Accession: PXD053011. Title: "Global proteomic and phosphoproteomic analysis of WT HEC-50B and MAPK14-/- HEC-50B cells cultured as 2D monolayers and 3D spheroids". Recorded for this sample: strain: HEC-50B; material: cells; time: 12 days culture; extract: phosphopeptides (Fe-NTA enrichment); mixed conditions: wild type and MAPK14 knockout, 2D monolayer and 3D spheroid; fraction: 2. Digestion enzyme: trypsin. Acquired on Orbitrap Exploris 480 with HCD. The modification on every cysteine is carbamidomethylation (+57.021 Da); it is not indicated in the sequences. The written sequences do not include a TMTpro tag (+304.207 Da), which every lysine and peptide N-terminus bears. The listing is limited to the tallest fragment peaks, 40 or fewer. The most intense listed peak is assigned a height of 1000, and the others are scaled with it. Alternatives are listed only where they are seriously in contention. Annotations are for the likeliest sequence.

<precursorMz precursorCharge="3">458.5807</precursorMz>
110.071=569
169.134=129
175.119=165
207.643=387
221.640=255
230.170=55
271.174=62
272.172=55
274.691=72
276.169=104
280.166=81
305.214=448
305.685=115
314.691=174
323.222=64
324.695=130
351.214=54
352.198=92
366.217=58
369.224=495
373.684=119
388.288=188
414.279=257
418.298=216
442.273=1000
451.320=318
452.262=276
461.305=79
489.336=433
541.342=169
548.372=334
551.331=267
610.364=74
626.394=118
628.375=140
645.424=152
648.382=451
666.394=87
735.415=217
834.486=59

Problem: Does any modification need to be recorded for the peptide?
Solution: Yes. Present: phosphorylation on T6.

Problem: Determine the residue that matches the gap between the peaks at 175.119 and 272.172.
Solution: The two peaks differ by 97.053; this matches proline (P), residue mass 97.053.

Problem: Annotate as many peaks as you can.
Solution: y1+ +R = 175.119 | y2+ +P = 272.172 | y3+ +P = 369.224 | y6++ +PVT[Phospho] = 373.684 | b1+ +H = 442.273 | b1++ = 221.640 | b2+ +V = 541.342 | b2++ = 271.174 | b3+ +S = 628.375 | b3++ = 314.691 | y3-H2O+ = 351.214 | y3-NH3+ = 352.198 | y4-H3PO4+ = 452.262 | y5-H3PO4+ = 551.331 | y5-H3PO4++ = 276.169 | y6-H3PO4+ = 648.382 | y6-H3PO4++ = 324.695 | y7-H3PO4+ = 735.415 | y8-H3PO4+ = 834.486 | b3-H2O+ = 610.364 | b3-H2O++ = 305.685 | a1+ = 414.279 | imm H = 110.071 | cleaved tag = 305.214

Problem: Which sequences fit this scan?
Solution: HVSPVT[Phospho]PPR - 0.99